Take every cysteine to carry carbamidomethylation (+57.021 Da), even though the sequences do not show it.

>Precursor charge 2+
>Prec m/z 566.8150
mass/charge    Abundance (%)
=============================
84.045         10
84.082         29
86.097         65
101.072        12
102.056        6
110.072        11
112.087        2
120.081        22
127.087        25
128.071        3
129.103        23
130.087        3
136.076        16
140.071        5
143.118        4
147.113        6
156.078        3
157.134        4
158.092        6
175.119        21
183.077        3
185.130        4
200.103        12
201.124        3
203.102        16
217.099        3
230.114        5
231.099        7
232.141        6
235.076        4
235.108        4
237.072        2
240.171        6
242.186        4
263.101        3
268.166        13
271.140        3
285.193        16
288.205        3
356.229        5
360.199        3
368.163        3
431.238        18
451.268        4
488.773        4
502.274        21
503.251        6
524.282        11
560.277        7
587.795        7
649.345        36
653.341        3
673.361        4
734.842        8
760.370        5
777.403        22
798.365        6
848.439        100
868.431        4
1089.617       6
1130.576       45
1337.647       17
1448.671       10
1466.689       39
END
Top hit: LK(+43.01)AQFAAQGR
Certainty: 0.50
Alternatives: (+43.01)-LKAQFAAQGR 0.35
Protein's organism: Enterobacter cloacae
Precursor neutral mass: 1131.615 Da
Interpreted peaks for the leading candidate:
y8 848.439
imm L/I 86.097
y6 649.345
imm F 120.081
y7 777.403
y5 502.274
y1 175.119
y4 431.238
b2 285.193
b2-NH3 268.166
imm Q 101.072
internal-AQ 200.103
imm Q-NH3 84.045
y2 232.141
y1-NH3 158.092
b3 356.229
y7-NH3 760.370
internal-AAQ 271.140
y3 360.199
imm R-NH3 112.087

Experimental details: Species: Enterobacter cloacae. Conditions of this sample: strain: ATCC 23355; material: cell lysate; extract: streptavidin enrichment of click-labelled proteins. Cleaved with trypsin. Instrument = Q Exactive Plus. Multiply charged fragments may be listed at their singly charged m/z, since the data were charge-deconvoluted.